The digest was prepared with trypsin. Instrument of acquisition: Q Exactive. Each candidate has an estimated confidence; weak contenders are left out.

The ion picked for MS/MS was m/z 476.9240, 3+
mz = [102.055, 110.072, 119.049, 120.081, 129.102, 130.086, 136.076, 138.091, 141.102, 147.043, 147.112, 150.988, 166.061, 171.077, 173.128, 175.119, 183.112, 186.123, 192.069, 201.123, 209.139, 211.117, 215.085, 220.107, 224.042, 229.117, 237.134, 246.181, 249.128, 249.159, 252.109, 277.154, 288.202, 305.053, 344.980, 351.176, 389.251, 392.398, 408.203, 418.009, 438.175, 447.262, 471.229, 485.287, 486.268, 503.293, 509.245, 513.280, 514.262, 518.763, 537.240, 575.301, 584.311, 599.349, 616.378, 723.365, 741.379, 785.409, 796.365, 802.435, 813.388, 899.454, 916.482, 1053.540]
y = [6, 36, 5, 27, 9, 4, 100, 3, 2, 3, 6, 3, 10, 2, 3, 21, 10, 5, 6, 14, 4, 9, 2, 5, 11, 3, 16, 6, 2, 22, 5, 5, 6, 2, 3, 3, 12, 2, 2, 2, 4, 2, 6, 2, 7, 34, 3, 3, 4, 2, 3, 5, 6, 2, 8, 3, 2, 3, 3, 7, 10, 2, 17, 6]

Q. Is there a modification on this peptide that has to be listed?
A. None to report.

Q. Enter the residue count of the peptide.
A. 12 residues in total.

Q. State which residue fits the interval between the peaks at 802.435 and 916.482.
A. Gap 114.047: asparagine (N), residue mass 114.043.

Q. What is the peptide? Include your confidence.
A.
1. YLVHNGEINTLR - confident

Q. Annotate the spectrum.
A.
immonium Y	136.076
immonium H	110.072
y4	503.293
a2	249.159
y1	175.119
y8	916.482
internal VH	237.134
y3	389.251
b7	813.388
y5	616.378
y7	802.435
y4-NH3	486.268
y2	288.202
y9	1053.540
immonium E	102.055
b2	277.154
internal HN	252.109
y3-H2O++	186.123
internal VH-CO	209.139
internal HNGE	438.175
internal VHN	351.176
b4	513.280
y7-NH3	785.409
b7-NH3	796.365
y4-H2O	485.287
y8-NH3	899.454
y9-NH3++	518.763
y5-NH3	599.349

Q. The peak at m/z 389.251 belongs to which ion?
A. m/z: 389.251 | Ion: y3 | Description: the last 3 residues (TLR), charge 1+

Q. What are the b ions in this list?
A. b2, b4 and b7.

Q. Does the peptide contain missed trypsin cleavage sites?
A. No, none.

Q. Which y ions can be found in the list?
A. y1, y2, y3, y4, y5, y7, y8 and y9.